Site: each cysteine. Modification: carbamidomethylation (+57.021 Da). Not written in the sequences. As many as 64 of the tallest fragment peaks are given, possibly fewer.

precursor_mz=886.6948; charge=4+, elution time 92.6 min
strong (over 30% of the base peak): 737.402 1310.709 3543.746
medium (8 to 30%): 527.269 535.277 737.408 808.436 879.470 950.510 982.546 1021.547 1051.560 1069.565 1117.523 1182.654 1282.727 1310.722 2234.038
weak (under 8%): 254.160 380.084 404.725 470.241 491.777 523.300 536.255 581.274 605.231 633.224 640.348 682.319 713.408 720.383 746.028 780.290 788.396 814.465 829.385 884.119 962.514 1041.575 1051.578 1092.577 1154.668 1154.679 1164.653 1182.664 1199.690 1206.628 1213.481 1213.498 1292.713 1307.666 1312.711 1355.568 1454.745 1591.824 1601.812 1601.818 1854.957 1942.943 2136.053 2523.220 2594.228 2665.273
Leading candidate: APTPRPPPPASLQPDS(ph)PGVFFTNAAAAAPLGSAHR
Confidence: confident, 99%
Other candidates: none in contention
Modifications: phosphorylation on S16; Elemental formula: C156H240N45O48P; Explained intensity: 63%; Bond coverage: 20 of 34; Neutral mass: 3542.750 Da
Fragment matches:
int(PR) 254.160
int(PDS(ph)) 380.084
y8++ 404.725
y4 470.241
b10++ 491.777
b5 523.300
y5 527.269
int(PDS(ph)PGV) 633.224
y6 640.348
y7-NH3 720.383
y7 737.408
y8 808.436
b8 814.465
y9 879.470
y10 950.510
y20-H3PO4++ 962.514
b10 982.546
y11 1021.547
a11 1041.575
b11-H2O 1051.560
b11 1069.565
y12 1092.577
y22++ 1117.523
a12 1154.668
b12-H2O 1164.653
b12 1182.664
y13 1206.628
a13 1282.727
b13-H2O 1292.713
y14 1307.666
b13 1310.722
y15 1454.745
b16-H3PO4 1591.824
y16 1601.818
y19 1854.957
b19 1942.943
y22-H3PO4 2136.053
y22 2234.038
b24 2523.220
b25 2594.228
b26 2665.273
precursor 3543.746

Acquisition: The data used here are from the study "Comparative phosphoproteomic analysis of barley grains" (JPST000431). Sample conditions: organism: Hordeum vulgare; material: seed embryo; extract: phosphopeptide enrichment (HAMMOC). The protein sample was treated with trypsin for digestion. Tandem mass spectra were obtained on TripleTOF 5600.